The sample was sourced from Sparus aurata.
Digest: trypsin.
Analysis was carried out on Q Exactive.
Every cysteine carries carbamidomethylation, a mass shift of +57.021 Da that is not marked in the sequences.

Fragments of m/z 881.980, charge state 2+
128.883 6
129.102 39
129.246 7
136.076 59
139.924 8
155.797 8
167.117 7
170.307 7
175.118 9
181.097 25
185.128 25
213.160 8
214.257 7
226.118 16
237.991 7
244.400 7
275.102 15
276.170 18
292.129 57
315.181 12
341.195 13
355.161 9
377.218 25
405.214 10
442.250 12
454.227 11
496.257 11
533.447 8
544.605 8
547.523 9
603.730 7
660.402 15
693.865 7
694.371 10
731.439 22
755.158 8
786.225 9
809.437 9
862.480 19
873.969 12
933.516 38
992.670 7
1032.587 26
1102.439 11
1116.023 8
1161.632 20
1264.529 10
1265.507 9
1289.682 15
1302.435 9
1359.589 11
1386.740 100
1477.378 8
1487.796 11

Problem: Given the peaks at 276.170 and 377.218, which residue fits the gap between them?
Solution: Between the peaks lies a gap of 101.048, matching threonine (T), for which the residue mass is 101.048.

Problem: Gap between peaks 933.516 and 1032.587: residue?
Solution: The difference is 99.071, which corresponds to valine (V), residue mass 99.068.

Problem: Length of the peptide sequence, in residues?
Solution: Number of residues: 16.

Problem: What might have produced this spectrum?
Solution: KFTPQEVAMATVTALR, 99%

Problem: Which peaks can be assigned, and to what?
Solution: {"y13": 1386.740, "y9": 933.516, "y10": 1032.587, "b3": 377.218, "y7": 731.439, "y11": 1161.632, "y8": 862.480, "b2": 276.170, "y12": 1289.682, "y6": 660.402, "int PQEV": 454.227, "y14": 1487.796, "y1": 175.118, "int PQE": 355.161}

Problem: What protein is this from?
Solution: Fructose-bisphosphate aldolase B (aldob, P53447), residues 243 to 258.

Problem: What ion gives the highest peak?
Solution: Ion: y13. m/z: 1386.740. Corresponds to the last 13 residues (PQEVAMATVTALR), charge 1+.

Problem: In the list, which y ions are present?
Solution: y1, y6, y7, y8, y9, y10, y11, y12, y13 and y14.

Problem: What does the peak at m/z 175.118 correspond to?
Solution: m/z 175.118 corresponds to y1, i.e. the last residue (R), charge 1+.